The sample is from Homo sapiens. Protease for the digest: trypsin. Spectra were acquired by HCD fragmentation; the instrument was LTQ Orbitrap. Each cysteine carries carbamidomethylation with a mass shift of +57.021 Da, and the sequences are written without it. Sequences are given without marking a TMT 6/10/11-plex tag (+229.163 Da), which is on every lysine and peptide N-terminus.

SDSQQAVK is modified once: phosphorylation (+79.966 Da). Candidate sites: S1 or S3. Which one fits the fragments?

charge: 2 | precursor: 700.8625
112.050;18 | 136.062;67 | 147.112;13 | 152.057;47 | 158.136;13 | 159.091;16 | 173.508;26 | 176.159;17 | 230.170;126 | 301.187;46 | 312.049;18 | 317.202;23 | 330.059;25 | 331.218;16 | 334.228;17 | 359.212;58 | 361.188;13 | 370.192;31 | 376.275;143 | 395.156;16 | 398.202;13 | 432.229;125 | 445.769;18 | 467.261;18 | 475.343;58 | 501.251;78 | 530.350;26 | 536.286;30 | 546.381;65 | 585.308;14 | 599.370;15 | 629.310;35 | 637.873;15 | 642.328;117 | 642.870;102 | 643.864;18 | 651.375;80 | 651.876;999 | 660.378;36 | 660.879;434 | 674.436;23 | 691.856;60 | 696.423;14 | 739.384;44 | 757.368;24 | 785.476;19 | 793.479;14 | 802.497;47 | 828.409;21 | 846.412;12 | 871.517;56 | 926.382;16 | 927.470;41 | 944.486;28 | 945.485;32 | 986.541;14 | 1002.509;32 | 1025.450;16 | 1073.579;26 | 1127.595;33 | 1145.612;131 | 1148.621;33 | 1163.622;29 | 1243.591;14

SDS(+79.97)QQAVK, with S3 as the site. A modification at S3 accounts for b1 at 317.202 and b2 at 432.229, whereas one at S1 does not.

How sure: 0.99
Peak assignments: 230.17 intact tag | 317.20 b1 | 376.28 y1 | 432.23 b2 | 475.34 y2 | 501.25 b3-H3PO4 | 546.38 y3 | 629.31 b4-H3PO4 | 651.88 precursor-H3PO4^2 | 674.44 y4 | 691.86 precursor-H2O^2 | 757.37 b5-H3PO4 | 785.48 y5-NH3 | 802.50 y5 | 828.41 b6-H3PO4 | 871.52 y6-H3PO4 | 926.38 b6 | 927.47 b7-H3PO4 | 986.54 y7-H3PO4 | 1025.45 b7